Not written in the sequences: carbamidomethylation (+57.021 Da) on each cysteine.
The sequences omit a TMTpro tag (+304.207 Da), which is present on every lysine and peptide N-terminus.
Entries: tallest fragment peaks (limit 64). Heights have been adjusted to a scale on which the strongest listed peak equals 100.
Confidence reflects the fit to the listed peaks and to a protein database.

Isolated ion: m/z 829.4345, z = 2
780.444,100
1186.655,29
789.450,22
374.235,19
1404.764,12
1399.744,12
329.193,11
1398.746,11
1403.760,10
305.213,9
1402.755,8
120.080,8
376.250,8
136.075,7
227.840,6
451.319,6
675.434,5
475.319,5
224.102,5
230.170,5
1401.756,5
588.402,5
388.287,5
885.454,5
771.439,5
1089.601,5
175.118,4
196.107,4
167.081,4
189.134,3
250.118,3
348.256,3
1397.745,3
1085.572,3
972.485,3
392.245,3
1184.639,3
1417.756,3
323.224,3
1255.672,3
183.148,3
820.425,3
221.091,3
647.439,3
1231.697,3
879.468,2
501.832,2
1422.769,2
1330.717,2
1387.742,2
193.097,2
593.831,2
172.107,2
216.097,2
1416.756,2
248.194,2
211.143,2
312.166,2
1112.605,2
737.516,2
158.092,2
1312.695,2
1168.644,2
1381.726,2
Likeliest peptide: AVLSPGSVFS[Phospho]PGR (75%) / AVLSPGS[Phospho]VFSPGR (25%)
The peaks do not settle the modification site.
Protein match: Inositol-trisphosphate 3-kinase B (ITPKB, P27987)
Position in protein: 40-52
Precursor neutral mass: 1656.854 Da
Ion assignments, assuming the first:
- immonium F, 120.08
- y1-NH3, 158.09
- y1, 175.12
- tag ion, 305.21
- y3-NH3, 312.17
- y3, 329.19
- a1, 348.26
- b1, 376.25
- b2, 475.32
- b3, 588.40
- a4, 647.44
- b4, 675.43
- precursor-H3PO4++, 780.44
- precursor-H2O++, 820.43
- y9-H3PO4, 885.45
- y10-H3PO4, 972.49
- y11-H3PO4, 1085.57
- y12-H3PO4, 1184.64
- b10-H3PO4, 1231.70

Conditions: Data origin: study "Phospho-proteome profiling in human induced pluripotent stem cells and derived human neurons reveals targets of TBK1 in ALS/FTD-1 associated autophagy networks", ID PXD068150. Sample from Homo sapiens. Experimental condition: method: TMTpro 18-plex, Orbitrap HCD MS2. The enzyme used for digestion was trypsin. Ion dissociation was performed by HCD.